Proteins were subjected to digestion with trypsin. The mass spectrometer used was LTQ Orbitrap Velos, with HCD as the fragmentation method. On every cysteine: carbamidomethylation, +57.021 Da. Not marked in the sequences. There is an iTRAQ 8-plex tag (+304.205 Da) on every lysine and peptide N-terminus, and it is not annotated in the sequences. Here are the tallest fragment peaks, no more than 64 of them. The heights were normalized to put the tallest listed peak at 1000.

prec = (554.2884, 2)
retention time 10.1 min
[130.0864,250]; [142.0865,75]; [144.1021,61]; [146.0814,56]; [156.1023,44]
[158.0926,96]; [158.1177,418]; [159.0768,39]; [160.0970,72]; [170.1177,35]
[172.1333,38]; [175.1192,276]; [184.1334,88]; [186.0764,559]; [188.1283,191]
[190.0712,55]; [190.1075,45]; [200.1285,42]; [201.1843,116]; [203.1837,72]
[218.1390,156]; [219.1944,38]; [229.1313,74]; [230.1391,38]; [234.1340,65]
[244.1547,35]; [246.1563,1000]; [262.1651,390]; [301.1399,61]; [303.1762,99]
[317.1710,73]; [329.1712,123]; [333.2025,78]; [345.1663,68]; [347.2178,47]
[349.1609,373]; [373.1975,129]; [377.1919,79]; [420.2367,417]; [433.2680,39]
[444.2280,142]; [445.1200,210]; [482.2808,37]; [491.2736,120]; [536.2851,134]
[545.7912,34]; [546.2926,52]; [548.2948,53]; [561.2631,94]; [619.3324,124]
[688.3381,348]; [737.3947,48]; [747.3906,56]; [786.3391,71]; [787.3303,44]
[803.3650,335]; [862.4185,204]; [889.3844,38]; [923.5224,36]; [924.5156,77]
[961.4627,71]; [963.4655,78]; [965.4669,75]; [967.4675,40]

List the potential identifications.
DAQQDAR
How sure: 99%

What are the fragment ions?
- y1-17, 158.0926
- y1, 175.1192
- y2-17, 229.1313
- y2, 246.1563
- b1, 420.2367
- b2, 491.2736
- b3, 619.3324
- y6, 688.3381
- b4, 747.3906
- b5, 862.4185

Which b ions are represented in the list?
b1, b2, b3, b4 and b5.

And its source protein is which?
Structural maintenance of chromosomes protein 3 (Smc3, P97690, Rattus norvegicus), residues 258 to 264; the same sequence is also encoded elsewhere (other genes: 1).

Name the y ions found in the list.
y1, y2 and y6.